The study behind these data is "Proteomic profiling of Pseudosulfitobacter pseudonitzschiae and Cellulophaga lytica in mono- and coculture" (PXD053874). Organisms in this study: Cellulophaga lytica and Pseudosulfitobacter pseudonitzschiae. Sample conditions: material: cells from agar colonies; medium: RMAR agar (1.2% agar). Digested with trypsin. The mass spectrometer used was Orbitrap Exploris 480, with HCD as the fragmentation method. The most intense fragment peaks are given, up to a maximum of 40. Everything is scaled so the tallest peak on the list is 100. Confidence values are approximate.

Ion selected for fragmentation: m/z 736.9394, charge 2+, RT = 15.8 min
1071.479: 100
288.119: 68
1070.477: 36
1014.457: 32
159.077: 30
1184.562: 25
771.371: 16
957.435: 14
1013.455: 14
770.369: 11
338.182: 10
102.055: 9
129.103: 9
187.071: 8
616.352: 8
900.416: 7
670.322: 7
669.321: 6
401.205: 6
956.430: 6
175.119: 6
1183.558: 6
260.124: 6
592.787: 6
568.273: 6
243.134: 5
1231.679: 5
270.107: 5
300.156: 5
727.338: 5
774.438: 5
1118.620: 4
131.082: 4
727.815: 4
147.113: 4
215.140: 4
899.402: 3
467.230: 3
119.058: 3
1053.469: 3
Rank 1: KILSEKGIEASAVK
Est. probability: 90%
Formula: C65H117N17O21; Calculated monoisotopic mass: 1471.8610 Da; Error: +2.2 ppm; Share of listed intensity explained: 9%; Backbone bonds with an ion: 4 of 13; From protein: Dihydrolipoyllysine-residue succinyltransferase component of 2-oxoglutarate dehydrogenase complex (Celly_1821, F0RC10); Protein positions: 125-138; Taxon: Cellulophaga lytica
Explained peaks:
- 102.06: imm(E)
- 129.10: y_1-H2O
- 147.11: y_1
- 616.35: y_12^2
- 774.44: y_8
- 1118.62: y_11
- 1231.68: y_12